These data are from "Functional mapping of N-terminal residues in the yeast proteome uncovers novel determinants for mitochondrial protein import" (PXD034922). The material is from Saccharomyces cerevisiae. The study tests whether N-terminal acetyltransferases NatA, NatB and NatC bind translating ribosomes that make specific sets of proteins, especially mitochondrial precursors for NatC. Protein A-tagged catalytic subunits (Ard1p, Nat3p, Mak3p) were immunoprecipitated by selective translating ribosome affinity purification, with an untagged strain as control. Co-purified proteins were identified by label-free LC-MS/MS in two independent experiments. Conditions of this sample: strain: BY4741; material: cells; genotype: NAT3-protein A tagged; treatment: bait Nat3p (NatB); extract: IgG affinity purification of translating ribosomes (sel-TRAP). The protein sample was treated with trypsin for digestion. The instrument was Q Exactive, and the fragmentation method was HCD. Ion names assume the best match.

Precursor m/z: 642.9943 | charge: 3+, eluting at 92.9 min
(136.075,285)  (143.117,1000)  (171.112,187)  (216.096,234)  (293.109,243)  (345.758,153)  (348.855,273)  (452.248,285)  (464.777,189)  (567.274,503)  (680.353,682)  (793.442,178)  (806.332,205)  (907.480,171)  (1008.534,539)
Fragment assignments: 136.075 = imm(Y) | 143.117 = a2 | 171.112 = b2 | 216.096 = TN internal | 293.109 = YE internal | 452.248 = y4 | 567.274 = y5 | 680.353 = y6 | 793.442 = y7 | 907.480 = y8 | 1008.534 = y9
Top candidate: GLDDYELITNLIDAAYK - 90%
Theoretical neutral mass: 1925.9622 Da
Mass error: -0.6 ppm
Share of listed intensity explained: 84%
Backbone bonds with an ion: 7 of 16
Taxon: Saccharomyces cerevisiae
Precursor neutral mass: 1925.961 Da
Order not fixed by the main ion series: G1-L2, D3-I8, A14-K17